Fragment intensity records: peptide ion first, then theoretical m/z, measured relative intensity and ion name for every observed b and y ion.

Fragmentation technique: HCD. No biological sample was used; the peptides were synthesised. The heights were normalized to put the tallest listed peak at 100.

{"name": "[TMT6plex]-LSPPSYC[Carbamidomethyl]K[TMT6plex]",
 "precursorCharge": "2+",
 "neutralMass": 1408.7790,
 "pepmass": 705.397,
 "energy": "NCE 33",
 "mz_values": [343.254, 376.276, 430.286, 442.231, 490.757, 527.339, 534.273, 536.306, 699.370, 711.424, 786.402, 874.487, 883.455, 980.507, 1034.518, 1067.539],
 "intensity_values": [61, 13, 80, 11, 58, 2, 4, 14, 11, 4, 10, 3, 33, 100, 3, 54],
 "ann": ["b1", "y1", "b2", "y5²⁺", "y6²⁺", "b3", "y7²⁺", "y2", "y3", "b5", "y4", "b6", "y5", "y6", "b7", "y7"]}

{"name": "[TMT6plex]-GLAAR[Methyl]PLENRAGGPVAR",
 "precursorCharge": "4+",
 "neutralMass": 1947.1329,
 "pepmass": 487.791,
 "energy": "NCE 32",
 "mz_values": [175.119, 221.642, 246.156, 250.153, 287.192, 345.224, 356.737, 400.276, 412.898, 441.268, 449.254, 461.805, 471.313, 493.283, 499.299, 502.962, 513.776, 526.327, 542.350, 554.657, 556.320, 568.335, 570.318, 583.348, 592.014, 618.844, 627.357],
 "intensity_values": [17, 9, 4, 5, 2, 4, 45, 6, 18, 16, 53, 10, 19, 2, 6, 11, 13, 46, 12, 7, 19, 15, 10, 8, 30, 100, 15],
 "ann": ["y1", "y4²⁺", "y2", "y5²⁺", "b1", "y3", "b5²⁺", "b2", "y12³⁺", "b10³⁺", "y9²⁺", "b7²⁺", "b3", "y14³⁺", "y5", "b13³⁺", "y10²⁺", "b8²⁺", "b4", "y16³⁺", "y6", "b15³⁺", "y11²⁺", "b9²⁺", "b16³⁺", "y12²⁺", "y7"]}

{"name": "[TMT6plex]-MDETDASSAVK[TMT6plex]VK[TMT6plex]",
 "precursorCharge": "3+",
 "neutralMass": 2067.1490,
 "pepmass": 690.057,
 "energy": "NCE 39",
 "mz_values": [361.211, 376.276, 416.805, 466.339, 475.344, 476.238, 501.857, 545.373, 588.889, 605.280, 624.408, 681.922, 706.328, 732.445, 796.967, 797.413, 821.355, 832.602, 846.948, 854.480, 892.392, 931.670, 979.424, 1002.708, 1066.456, 1089.740, 1137.493, 1176.772, 1236.562],
 "intensity_values": [39, 100, 28, 28, 67, 94, 22, 17, 17, 33, 89, 17, 17, 22, 28, 44, 100, 33, 17, 22, 17, 17, 11, 6, 11, 11, 17, 6, 11],
 "ann": ["b1", "y1", "y3²⁺", "y4²⁺", "y2", "b2", "y5²⁺", "y6²⁺", "y7²⁺", "b3", "y8²⁺", "y9²⁺", "b4", "y10²⁺", "y11²⁺", "b11²⁺", "b5", "y3", "b12²⁺", "y12²⁺", "b6", "y4", "b7", "y5", "b8", "y6", "b9", "y7", "b10"]}

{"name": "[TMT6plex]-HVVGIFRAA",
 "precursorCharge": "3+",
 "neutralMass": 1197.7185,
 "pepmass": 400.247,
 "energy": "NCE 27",
 "mz_values": [184.118, 233.652, 283.187, 289.176, 311.697, 317.193, 367.229, 368.239, 464.262, 466.298, 565.366, 577.346, 622.387, 634.367, 733.436],
 "intensity_values": [7, 10, 4, 2, 6, 3, 90, 11, 26, 64, 3, 9, 9, 100, 17],
 "ann": ["b1²⁺", "b2²⁺", "b3²⁺", "y5²⁺", "b4²⁺", "y3", "b1", "b5²⁺", "y4", "b2", "b3", "y5", "b4", "y6", "y7"]}

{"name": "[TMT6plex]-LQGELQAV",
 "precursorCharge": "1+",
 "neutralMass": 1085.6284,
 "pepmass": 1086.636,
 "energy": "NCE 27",
 "mz_values": [317.182, 343.254, 471.313, 528.334, 657.377, 744.389, 770.461, 898.520, 969.557],
 "intensity_values": [2, 25, 46, 12, 75, 9, 71, 100, 72],
 "ann": ["y3", "b1", "b2", "b3", "b4", "y7", "b5", "b6", "b7"]}

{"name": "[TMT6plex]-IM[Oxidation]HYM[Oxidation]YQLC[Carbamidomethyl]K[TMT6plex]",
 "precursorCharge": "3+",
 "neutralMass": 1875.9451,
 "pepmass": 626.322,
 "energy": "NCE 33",
 "mz_values": [268.657, 314.178, 325.199, 343.254, 376.276, 389.228, 395.710, 469.227, 470.760, 490.290, 536.306, 544.278, 550.759, 614.788, 627.349, 649.390, 671.330, 777.449, 790.412, 937.447, 940.512, 1087.548],
 "intensity_values": [8, 26, 3, 5, 37, 2, 43, 76, 3, 12, 100, 1, 24, 28, 34, 78, 3, 22, 7, 2, 20, 3],
 "ann": ["y2²⁺", "b3²⁺", "y3²⁺", "b1", "y1", "y4²⁺", "b4²⁺", "b5²⁺", "y5²⁺", "b2", "y2", "y6²⁺", "b6²⁺", "b7²⁺", "b3", "y3", "b8²⁺", "y4", "b4", "b5", "y5", "y6"]}

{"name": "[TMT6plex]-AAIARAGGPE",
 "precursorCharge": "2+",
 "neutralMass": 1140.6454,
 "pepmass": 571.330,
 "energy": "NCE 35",
 "mz_values": [148.060, 245.113, 301.207, 302.135, 356.737, 359.156, 372.244, 392.256, 420.766, 430.193, 449.277, 485.328, 497.803, 556.366, 586.294, 657.331, 770.416, 841.453, 897.547],
 "intensity_values": [1, 100, 38, 24, 29, 6, 27, 5, 9, 6, 20, 26, 22, 14, 4, 11, 11, 26, 2],
 "ann": ["y1", "y2", "b1", "y3", "b5²⁺", "y4", "b2", "b6²⁺", "b7²⁺", "y5", "b8²⁺", "b3", "b9²⁺", "b4", "y6", "y7", "y8", "y9", "b8"]}

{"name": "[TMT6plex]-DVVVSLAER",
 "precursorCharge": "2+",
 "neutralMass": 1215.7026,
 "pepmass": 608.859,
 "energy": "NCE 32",
 "mz_values": [175.119, 304.162, 345.197, 375.199, 444.266, 488.283, 543.334, 575.315, 642.402, 674.383, 729.434, 773.452, 842.518, 872.520, 913.556, 1042.598],
 "intensity_values": [100, 5, 61, 5, 39, 6, 57, 17, 49, 23, 56, 28, 24, 43, 28, 29],
 "ann": ["y1", "y2", "b1", "y3", "b2", "y4", "b3", "y5", "b4", "y6", "b5", "y7", "b6", "y8", "b7", "b8"]}

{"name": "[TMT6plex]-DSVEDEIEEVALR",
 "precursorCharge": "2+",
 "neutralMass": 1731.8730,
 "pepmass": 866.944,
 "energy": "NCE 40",
 "mz_values": [175.119, 288.203, 345.197, 359.240, 432.229, 458.309, 531.298, 587.351, 660.340, 716.394, 775.367, 829.478, 904.410, 958.520, 1017.494, 1073.547, 1146.536, 1202.590, 1275.579, 1301.658, 1374.647, 1388.690, 1445.684],
 "intensity_values": [100, 14, 72, 18, 45, 47, 28, 32, 28, 8, 64, 19, 76, 41, 22, 14, 18, 10, 20, 6, 4, 20, 3],
 "ann": ["y1", "y2", "b1", "y3", "b2", "y4", "b3", "y5", "b4", "y6", "b5", "y7", "b6", "y8", "b7", "y9", "b8", "y10", "b9", "y11", "b10", "y12", "b11"]}

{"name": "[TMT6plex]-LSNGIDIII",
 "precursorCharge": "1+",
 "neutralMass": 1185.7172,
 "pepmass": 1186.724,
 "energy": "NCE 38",
 "mz_values": [343.254, 430.286, 544.329, 601.351, 714.435, 829.462, 942.546, 1055.630],
 "intensity_values": [26, 13, 19, 34, 11, 100, 13, 4],
 "ann": ["b1", "b2", "b3", "b4", "b5", "b6", "b7", "b8"]}

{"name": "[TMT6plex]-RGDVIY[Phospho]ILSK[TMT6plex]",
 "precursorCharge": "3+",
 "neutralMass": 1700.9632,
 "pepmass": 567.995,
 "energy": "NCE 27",
 "mz_values": [279.664, 329.198, 376.276, 385.740, 463.308, 507.255, 523.298, 558.320, 563.797, 576.392, 620.339, 657.388, 663.855, 689.476, 770.472, 932.506, 1045.590, 1126.586, 1144.658],
 "intensity_values": [32, 31, 22, 51, 75, 100, 2, 3, 100, 45, 54, 2, 10, 20, 2, 14, 11, 2, 4],
 "ann": ["b3²⁺", "b4²⁺", "y1", "b5²⁺", "y2", "b6²⁺", "y6²⁺", "b3", "b7²⁺", "y3", "b8²⁺", "b4", "b9²⁺", "y4", "b5", "y5", "y6", "b7", "y7"]}

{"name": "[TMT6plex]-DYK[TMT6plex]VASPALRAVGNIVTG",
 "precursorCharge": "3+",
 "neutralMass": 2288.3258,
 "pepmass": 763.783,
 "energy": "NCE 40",
 "mz_values": [177.087, 276.155, 345.197, 433.263, 482.797, 500.301, 508.260, 518.316, 561.832, 610.358, 645.877, 702.419, 730.409, 780.469, 815.988, 865.518, 886.510, 894.033, 951.054, 964.587, 973.075, 999.595, 1007.596, 1035.624, 1122.656, 1167.684, 1254.716, 1325.754, 1403.830, 1424.822],
 "intensity_values": [90, 3, 100, 44, 42, 2, 18, 53, 60, 4, 67, 24, 3, 14, 4, 20, 7, 8, 98, 13, 7, 4, 13, 9, 9, 14, 9, 12, 3, 8],
 "ann": ["y2", "y3", "b1", "b3²⁺", "b4²⁺", "y10²⁺", "b2", "b5²⁺", "b6²⁺", "b7²⁺", "b8²⁺", "b9²⁺", "y8", "b10²⁺", "b11²⁺", "b3", "y9", "b13²⁺", "b14²⁺", "b4", "y17²⁺", "y10", "b15²⁺", "b5", "b6", "y12", "y13", "y14", "b9", "y15"]}